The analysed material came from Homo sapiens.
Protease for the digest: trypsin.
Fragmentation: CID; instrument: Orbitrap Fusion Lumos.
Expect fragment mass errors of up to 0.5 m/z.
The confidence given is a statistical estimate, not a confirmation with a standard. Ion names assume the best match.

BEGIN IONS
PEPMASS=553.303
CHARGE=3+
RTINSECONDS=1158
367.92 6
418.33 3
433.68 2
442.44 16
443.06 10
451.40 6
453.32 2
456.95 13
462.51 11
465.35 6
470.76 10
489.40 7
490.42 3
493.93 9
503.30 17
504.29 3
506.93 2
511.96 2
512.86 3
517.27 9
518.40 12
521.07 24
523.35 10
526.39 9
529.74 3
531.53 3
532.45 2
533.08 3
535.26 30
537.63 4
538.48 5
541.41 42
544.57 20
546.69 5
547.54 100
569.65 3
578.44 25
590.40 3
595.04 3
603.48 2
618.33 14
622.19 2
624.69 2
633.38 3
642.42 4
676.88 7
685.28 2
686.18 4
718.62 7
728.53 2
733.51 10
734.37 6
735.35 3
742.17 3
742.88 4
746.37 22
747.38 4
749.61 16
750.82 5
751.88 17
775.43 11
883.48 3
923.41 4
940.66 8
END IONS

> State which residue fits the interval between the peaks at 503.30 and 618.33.
It works out to 115.03, which fits aspartate (D) (residue mass 115.03).

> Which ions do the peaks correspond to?
prec-H2O³⁺ 547.54
y9²⁺ 535.26
b8²⁺ 578.44
b7²⁺ 521.07
y6 746.37
y4 503.30
y7²⁺ 442.44
y5 618.33
b6²⁺ 456.95
b5 775.43
y8²⁺ 470.76
b11-H2O²⁺ 733.51
b2 489.40
y6 13C 747.38
b9²⁺ 642.42
y7 883.48
b3 590.40
b1 418.33
b2 13C 490.42
y4 13C 504.29

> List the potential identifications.
[TMTpro]-IATQGHQDQSIR
Assignment confidence: 0.99

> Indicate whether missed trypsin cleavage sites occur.
Missed cleavages: none.

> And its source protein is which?
ATP-dependent RNA helicase DDX19A (DDX19A, Q9NUU7), residues 247 to 258; the same sequence is also encoded elsewhere (other genes: 1).

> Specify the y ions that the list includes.
y4, y5, y6, y7, y8 and y9.